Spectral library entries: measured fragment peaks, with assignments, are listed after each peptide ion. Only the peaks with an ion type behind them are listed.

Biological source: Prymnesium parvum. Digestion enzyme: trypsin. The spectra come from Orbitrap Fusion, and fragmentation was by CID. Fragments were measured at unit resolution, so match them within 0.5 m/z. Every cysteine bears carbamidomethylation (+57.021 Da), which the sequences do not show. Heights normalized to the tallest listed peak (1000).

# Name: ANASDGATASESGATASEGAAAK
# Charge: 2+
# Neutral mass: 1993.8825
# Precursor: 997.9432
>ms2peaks
417.26(319) <y5+>
499.29(275) <b6-NH3+>
546.39(281) <y6+>
633.21(1000) <y7+>
634.36(523) <y7+ iso1>
671.25(231) <b8-NH3+>
688.31(335) <b8+>
759.38(532) <b9+>
876.55(340) <y10+>
933.44(216) <y11+>
958.43(433) <b11-NH3+>
1020.48(424) <y12+>
1149.55(281) <y13+>
1236.49(285) <y14+>
1307.63(205) <y15+>
1408.66(364) <y16+>
1536.88(329) <y18+>
1537.69(281) <y18+ iso1>
Chance of being right: 0.99